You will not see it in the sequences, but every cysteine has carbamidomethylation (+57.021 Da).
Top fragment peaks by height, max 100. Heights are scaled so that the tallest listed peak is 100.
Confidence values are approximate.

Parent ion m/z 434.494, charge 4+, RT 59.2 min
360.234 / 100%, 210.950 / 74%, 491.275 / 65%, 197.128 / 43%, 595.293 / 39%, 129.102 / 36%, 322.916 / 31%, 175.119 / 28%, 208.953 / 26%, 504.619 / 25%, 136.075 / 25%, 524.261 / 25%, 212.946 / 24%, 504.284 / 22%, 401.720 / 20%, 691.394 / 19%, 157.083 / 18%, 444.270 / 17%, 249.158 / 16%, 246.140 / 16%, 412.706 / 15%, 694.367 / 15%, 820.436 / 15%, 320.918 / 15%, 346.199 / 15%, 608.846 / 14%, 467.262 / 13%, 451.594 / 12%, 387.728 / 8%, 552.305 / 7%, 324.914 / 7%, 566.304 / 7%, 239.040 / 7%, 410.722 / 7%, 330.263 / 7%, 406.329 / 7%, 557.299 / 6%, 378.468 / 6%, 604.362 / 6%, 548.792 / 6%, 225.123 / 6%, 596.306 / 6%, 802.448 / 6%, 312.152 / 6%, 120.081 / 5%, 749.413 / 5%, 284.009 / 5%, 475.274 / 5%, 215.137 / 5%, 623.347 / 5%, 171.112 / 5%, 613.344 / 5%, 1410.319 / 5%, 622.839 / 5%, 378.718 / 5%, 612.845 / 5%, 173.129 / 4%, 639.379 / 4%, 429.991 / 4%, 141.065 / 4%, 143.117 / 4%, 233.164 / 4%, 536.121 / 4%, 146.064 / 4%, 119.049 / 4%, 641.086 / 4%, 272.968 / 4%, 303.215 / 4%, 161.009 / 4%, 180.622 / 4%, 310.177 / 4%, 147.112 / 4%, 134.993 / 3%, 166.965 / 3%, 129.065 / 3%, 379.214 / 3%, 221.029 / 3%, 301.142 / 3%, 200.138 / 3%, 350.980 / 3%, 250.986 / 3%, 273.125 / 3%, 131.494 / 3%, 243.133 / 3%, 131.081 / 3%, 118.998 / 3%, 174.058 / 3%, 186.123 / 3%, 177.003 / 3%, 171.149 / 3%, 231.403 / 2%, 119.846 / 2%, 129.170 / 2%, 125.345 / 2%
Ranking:
  [Gln->pyro-Glu]-QLSAKKYLESLMGKR [99%]
Molecular formula: C77H131N21O22S | Explained intensity: 49% | Bond coverage: 13 of 14 | Protein's organism: Homo sapiens | Observed mass: 1733.947 Da
Matched peaks:
immonium Y: 136.075
y1+: 175.119
y3++: 180.622
GK internal: 186.123
a2+: 197.128
AK internal: 200.138
LE-CO internal: 215.137
b2+: 225.123
LE internal: 243.133
y4++: 246.140
y2+: 303.215
b3+: 312.152
y6++: 346.199
y3+: 360.234
b7++: 401.720
y7++: 410.722
prec-H2O++++: 429.991
y11+++: 451.594
y8++: 467.262
y12+++: 475.274
y4+: 491.275
y13+++: 504.284
y13+++ isotope: 504.619
y9++: 548.792
b10-H2O++: 557.299
b10++: 566.304
y5+: 604.362
y10++: 612.845
y10++ isotope: 613.344
b11++: 622.839
b11++ isotope: 623.347
b6+: 639.379
y6+: 691.394
b7+: 802.448
y7+: 820.436

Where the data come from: The biological source of the sample is Homo sapiens. Precursors were fragmented using HCD.